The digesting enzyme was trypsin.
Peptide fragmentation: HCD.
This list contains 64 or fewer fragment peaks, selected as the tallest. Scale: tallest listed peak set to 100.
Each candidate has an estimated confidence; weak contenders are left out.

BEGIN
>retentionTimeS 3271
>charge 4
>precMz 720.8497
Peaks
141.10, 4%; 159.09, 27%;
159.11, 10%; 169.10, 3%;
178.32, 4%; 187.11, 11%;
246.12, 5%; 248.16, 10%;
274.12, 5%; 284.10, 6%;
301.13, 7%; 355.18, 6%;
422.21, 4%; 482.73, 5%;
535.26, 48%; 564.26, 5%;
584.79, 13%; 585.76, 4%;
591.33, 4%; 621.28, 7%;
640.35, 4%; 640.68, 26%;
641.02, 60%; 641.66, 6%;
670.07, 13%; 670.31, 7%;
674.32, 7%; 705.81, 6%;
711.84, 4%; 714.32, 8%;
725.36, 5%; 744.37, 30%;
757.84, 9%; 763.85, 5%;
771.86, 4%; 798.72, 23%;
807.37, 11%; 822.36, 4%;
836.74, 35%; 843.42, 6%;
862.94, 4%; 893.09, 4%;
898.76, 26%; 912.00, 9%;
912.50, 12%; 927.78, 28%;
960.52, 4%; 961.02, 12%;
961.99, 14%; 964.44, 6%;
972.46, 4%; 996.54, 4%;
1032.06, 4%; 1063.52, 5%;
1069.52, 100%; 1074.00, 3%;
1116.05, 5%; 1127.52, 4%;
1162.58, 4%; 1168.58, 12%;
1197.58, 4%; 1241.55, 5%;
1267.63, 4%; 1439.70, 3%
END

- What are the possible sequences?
  VSWNYGGGHPTGTVEAVVPEHDTIETK
Assignment confidence: high, 99%

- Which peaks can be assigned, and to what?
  [(159.09, "imm W"), (159.11, "a2"), (169.10, "b2-H2O"), (187.11, "b2"), (246.12, "SW-CO internal"), (248.16, "y2"), (274.12, "SW internal"), (301.13, "WN internal"), (355.18, "b3-H2O"), (422.21, "y7^2"), (535.26, "y9^2"), (584.79, "y10^2"), (591.33, "y5"), (641.66, "y18^3"), (674.32, "y25^4"), (725.36, "y21^3"), (744.37, "y22^3"), (771.86, "b15^2"), (798.72, "y23^3"), (807.37, "b16^2"), (836.74, "y24^3"), (843.42, "y7"), (862.94, "y16^2"), (898.76, "y25^3"), (927.78, "y26^3"), (961.99, "y18^2"), (972.46, "y8"), (1069.52, "y9"), (1116.05, "y22^2"), (1168.58, "y10"), (1197.58, "y23^2")]